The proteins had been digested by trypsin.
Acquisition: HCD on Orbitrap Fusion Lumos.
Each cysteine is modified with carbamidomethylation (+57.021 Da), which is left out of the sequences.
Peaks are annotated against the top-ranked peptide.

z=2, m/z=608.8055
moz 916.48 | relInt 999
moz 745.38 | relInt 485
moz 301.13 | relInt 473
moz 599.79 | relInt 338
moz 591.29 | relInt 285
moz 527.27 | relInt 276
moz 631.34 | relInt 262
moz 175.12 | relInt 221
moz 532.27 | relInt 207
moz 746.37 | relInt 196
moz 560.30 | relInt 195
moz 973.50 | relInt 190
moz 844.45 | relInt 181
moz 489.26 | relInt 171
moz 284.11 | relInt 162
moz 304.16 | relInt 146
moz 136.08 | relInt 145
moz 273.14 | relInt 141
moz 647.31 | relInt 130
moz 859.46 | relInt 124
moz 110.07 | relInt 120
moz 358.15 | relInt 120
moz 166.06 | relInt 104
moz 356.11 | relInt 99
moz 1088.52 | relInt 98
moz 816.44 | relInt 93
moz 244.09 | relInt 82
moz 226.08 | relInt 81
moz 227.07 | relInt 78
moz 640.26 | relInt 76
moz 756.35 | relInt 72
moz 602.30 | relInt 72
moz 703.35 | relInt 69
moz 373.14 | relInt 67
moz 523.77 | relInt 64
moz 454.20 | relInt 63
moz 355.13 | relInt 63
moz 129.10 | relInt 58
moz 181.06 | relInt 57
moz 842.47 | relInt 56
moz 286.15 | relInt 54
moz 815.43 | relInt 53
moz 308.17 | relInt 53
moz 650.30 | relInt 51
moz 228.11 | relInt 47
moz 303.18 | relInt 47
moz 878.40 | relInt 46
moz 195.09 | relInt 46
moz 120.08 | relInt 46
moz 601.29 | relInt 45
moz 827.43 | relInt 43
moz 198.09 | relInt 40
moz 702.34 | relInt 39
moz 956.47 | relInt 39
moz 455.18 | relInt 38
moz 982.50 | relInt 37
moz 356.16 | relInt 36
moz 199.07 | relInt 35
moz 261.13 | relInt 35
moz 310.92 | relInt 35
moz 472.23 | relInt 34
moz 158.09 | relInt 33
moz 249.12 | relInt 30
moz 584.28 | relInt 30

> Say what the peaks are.
mz,ion
175.12,y1 +R
304.16,y2 +E
532.27,y4 +VE
647.31,y5 +D
746.37,y6 +V
859.46,y7 +L
916.48,y8 +G
527.27,y9++ +H
301.13,b2 +YH
358.15,b3 +G
158.09,y1-NH3
286.15,y2-H2O
273.14,a2
195.09,internal HG
308.17,internal HGL
110.07,imm. H
136.08,imm. Y

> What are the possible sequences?
YHGLVDVEER
Chance of being right: 0.99

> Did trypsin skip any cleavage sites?
None were missed.